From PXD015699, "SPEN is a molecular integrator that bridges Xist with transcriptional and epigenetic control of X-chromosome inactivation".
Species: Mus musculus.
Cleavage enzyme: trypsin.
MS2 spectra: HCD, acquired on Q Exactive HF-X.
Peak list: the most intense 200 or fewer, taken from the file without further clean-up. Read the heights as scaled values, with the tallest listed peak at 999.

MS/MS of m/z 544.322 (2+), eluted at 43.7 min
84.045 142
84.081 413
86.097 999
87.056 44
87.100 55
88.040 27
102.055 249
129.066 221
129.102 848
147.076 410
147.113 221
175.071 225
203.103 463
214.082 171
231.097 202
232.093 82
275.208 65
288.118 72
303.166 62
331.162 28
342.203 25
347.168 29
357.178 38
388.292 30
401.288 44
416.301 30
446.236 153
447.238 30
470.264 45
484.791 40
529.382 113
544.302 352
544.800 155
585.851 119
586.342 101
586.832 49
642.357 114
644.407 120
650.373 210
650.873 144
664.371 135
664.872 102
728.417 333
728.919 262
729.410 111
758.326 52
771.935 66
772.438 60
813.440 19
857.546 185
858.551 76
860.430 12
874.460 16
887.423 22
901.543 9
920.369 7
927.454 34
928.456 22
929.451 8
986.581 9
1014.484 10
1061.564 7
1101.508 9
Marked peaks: imm. L/I at 86.097, y1-H2O at 129.102, a2 at 203.103, imm. K-NH3 at 84.081, imm. E at 102.055, y1 at 147.113, b2 at 231.097, y8 at 857.546, imm. E-H2O at 84.045, y8 13C at 858.551, b3 at 288.118, y2 at 275.208, imm. L/I 13C at 87.100, y9-H2O++ at 484.791, GALD internal at 357.178, y3 at 388.292, imm. D at 88.040, LDL internal at 342.203, b8 at 813.440, y9 at 986.581
Rank 1: TEGALDLLKK (very strong, 99%)
Explained intensity: 49%
Cleavages seen: 6 of 9
Source protein: Transcription elongation factor A protein 3 (Tcea3, P23881)
Position in protein: 23-32
Organism: Mus musculus
Probably mixed in: SSGVEGRDVVDLIRK [z=3] - b2 at 175.071, b3 at 232.093, b4 at 331.162, y3 at 416.301, y4 at 529.382, y5 at 644.407, b9 at 887.423